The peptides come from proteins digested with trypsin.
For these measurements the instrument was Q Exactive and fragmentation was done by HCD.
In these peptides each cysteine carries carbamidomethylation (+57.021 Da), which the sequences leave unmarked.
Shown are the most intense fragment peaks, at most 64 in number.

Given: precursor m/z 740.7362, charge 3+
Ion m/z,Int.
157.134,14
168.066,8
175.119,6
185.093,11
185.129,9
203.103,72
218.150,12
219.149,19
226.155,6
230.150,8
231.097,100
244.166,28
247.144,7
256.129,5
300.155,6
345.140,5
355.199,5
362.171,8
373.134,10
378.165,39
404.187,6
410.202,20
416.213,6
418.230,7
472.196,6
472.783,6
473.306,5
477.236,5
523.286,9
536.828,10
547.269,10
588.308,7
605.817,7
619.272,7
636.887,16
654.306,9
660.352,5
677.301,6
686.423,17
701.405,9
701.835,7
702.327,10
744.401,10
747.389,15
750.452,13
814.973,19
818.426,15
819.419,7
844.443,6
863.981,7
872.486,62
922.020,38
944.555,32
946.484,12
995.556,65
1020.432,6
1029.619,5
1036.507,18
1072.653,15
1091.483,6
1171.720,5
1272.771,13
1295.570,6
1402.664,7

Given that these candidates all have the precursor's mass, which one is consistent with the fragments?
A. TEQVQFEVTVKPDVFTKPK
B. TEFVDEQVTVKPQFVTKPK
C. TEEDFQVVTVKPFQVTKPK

(B)

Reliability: 0.99
Peak annotations: 203.103 -> a2 | 219.149 -> int(FV-28) | 226.155 -> y2-18 | 230.150 -> int(TK) | 231.097 -> b2 | 244.166 -> y2 | 247.144 -> int(FV) | 362.171 -> int(FVD) | 373.134 -> int(DEQ) | 378.165 -> b3 | 472.783 -> y8^2 | 473.306 -> y4 | 477.236 -> b4 | 536.828 -> y9^2 | 636.887 -> y11^2 | 686.423 -> y12^2 | 750.452 -> y13^2 | 814.973 -> y14^2 | 863.981 -> y15-17^2 | 872.486 -> y15^2 | 922.020 -> y16^2 | 944.555 -> y8 | 995.556 -> y17^2 | 1072.653 -> y9 | 1171.720 -> y10 | 1272.771 -> y11
Probable second peptide in the scan: ATDGVYEGVAIGGDR (2+), giving 175.119 -> y1 | 345.140 -> b4 | 404.187 -> y4 | 588.308 -> y6 | 744.401 -> y8 | 1036.507 -> y10